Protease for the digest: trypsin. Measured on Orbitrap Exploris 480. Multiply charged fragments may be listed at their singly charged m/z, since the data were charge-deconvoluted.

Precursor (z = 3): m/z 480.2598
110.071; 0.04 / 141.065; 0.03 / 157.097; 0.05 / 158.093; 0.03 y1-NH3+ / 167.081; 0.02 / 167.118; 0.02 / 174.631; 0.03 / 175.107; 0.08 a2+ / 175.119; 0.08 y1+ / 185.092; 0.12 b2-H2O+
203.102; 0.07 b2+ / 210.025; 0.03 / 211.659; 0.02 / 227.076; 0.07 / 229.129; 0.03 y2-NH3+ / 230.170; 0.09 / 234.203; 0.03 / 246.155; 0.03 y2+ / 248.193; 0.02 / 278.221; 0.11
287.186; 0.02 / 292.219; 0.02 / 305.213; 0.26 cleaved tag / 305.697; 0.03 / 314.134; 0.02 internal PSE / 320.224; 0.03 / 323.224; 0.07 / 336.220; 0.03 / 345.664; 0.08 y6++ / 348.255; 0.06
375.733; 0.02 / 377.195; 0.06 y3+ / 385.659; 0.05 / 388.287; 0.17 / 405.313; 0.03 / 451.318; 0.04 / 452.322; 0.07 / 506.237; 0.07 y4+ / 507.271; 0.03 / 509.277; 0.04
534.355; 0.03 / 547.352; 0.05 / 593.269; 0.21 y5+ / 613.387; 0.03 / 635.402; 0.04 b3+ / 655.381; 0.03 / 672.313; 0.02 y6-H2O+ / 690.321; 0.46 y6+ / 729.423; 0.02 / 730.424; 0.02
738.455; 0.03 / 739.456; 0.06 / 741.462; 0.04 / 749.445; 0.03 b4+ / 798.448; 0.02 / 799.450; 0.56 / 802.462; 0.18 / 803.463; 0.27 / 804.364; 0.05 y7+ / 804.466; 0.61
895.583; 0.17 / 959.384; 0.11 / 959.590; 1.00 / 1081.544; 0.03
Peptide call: TTK[TMTpro]NPSEMAR, very high
PTMs: a TMTpro tag on K3
Calculated mass: 1437.7571 Da
Share of listed intensity explained: 28%
Observed mass: 1437.758 Da
Residues whose order the peaks leave open: none